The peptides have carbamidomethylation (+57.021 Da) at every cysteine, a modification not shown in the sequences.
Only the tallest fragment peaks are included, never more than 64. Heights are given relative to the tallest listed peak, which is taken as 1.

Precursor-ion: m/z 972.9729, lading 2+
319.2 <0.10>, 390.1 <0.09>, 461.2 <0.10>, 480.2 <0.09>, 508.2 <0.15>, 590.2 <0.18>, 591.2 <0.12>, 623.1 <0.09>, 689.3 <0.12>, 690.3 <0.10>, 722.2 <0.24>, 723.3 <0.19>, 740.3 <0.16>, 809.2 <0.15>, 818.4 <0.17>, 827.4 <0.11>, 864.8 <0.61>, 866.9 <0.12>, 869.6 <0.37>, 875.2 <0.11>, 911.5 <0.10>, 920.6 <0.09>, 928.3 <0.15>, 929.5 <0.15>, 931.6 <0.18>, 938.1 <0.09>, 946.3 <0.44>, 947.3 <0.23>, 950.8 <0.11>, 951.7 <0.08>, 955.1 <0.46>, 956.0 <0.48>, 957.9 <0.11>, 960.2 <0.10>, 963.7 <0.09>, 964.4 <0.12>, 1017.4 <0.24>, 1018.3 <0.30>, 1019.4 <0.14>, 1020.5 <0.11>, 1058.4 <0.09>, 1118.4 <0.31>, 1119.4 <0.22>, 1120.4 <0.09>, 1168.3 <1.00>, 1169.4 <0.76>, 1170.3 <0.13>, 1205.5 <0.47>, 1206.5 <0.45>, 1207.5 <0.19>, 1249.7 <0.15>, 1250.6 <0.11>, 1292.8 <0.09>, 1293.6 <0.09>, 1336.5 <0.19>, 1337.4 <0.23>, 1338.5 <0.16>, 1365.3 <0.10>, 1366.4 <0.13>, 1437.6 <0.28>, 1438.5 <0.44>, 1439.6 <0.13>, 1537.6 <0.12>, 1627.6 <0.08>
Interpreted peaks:
  319.2 y(3)
  390.1 y(4)
  461.2 y(5)
  590.2 y(6)
  689.3 y(7)
  818.4 y(8)
  946.3 y(9)
  1017.4 y(10)
  1118.4 y(11)
  1205.5 y(12)
  1336.5 y(13)
  1437.6 y(14)
  508.2 b(5)
  740.3 b(7)
  928.3 b(9)
  722.2 b(7)-H2O
  809.2 b(8)-H2O
  1337.4 b(13)-H2O
  1537.6 b(15)-H2O
  480.2 a(5)
  963.7 prec-H2O++
  947.3 y(9) iso1
  1119.4 y(11) iso1
  1206.5 y(12) iso1
Best candidate: GFGFVTMSTAQEVEAAATK, 0.99
Modifications: none | Calculated mass: 1943.9299 Da | Precursor error: +0.7 ppm | Backbone bonds with an ion: 12 of 18 | Residues whose order the peaks leave open: G1-V5, A17-K19

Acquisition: enzyme=trypsin. The fragments were produced by CID. Fragment masses are of low resolution, good to about 0.5 m/z.